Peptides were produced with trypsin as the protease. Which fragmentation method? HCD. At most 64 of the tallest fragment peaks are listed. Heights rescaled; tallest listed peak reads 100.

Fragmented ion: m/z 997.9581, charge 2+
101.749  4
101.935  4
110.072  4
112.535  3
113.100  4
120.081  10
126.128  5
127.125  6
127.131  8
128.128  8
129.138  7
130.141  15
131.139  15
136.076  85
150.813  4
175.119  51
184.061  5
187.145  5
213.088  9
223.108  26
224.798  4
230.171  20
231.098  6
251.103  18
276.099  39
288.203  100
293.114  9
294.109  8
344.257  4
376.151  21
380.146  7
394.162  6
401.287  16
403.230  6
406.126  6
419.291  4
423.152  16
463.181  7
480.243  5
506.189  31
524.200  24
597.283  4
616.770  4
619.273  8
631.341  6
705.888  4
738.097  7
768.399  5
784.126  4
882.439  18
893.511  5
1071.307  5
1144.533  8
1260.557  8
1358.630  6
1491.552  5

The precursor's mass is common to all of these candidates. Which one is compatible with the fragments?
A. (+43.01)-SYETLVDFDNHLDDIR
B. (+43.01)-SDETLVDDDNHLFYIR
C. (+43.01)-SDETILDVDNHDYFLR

Answer: A

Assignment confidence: near certain
Annotation: 288.203 -> y2+ | 136.076 -> immonium Y | 175.119 -> y1+ | 276.099 -> b2-H2O+ | 506.189 -> b4-H2O+ | 524.200 -> b4+ | 376.151 -> internal YET-H2O | 882.439 -> y7+ | 423.152 -> b3+ | 120.081 -> immonium F | 293.114 -> internal YE | 213.088 -> internal ET-H2O | 294.109 -> b2+ | 1144.533 -> y9+ | 619.273 -> b5-H2O+ | 1358.630 -> y11+ | 631.341 -> y5+ | 231.098 -> internal ET | 394.162 -> internal YET | 403.230 -> y3+ | 768.399 -> y6+ | 110.072 -> immonium H